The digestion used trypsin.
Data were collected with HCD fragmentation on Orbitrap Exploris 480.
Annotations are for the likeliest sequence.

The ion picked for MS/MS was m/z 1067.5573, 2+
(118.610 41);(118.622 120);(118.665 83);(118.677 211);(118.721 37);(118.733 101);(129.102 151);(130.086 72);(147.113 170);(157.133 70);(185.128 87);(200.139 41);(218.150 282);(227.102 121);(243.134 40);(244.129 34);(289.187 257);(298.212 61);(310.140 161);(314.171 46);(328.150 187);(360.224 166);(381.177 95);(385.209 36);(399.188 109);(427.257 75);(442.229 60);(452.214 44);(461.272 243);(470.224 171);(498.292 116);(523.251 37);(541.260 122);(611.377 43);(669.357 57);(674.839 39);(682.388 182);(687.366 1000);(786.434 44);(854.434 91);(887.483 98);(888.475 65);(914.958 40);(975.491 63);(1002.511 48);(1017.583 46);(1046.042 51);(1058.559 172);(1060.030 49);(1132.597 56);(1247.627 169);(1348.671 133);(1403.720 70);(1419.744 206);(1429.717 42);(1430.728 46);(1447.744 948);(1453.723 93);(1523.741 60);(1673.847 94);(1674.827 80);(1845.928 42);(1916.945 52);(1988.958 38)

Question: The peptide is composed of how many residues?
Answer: 20 amino acid residues.

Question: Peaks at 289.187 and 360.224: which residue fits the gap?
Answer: The separation is 71.037, consistent with alanine (A) at residue mass 71.037.

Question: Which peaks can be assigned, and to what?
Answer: 147.113 y1, 218.150 y2, 289.187 y3, 360.224 y4, 461.272 y5, 687.366 y7, 786.434 y8, 887.483 y9, 1002.511 y10, 1523.741 y14, 854.434 y16++, 975.491 y18++, 185.128 b2, 298.212 b3, 427.257 b4, 498.292 b5, 611.377 b6, 1132.597 b10, 1247.627 b11, 1348.671 b12, 674.839 b12++, 1447.744 b13, 1673.847 b15, 1845.928 b17, 1916.945 b18, 129.102 y1-H2O, 130.086 y1-NH3, 200.139 y2-H2O, 669.357 y7-H2O, 1429.717 b13-H2O, 1430.728 b13-NH3, 914.958 b17-NH3++, 157.133 a2, 1419.744 a13, 1058.559 precursor-H2O++, 227.102 internal-PE, 243.134 internal-LE, 244.129 internal-TAA, 310.140 internal-PET-H2O, 314.171 internal-LEA, 328.150 internal-PET, 399.188 internal-PETA, 470.224 internal-PETAA, 541.260 internal-PETAAA

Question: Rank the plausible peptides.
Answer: AILEALSYRDDTVPETAAAK
ID confidence: 99%

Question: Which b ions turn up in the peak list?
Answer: b2, b3, b4, b5, b6, b10, b11, b12, b13, b15, b17 and b18.

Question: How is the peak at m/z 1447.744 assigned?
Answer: It is b13 at m/z 1447.744: the first 13 residues (AILEALSYRDDTV), charge 1+.

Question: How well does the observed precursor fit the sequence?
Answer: The calculated m/z comes out at 1067.5550, for an error of +2.2 ppm.

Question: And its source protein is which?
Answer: Uncharacterized protein (Amuc_0987, B2UQT1), residues 61 to 80.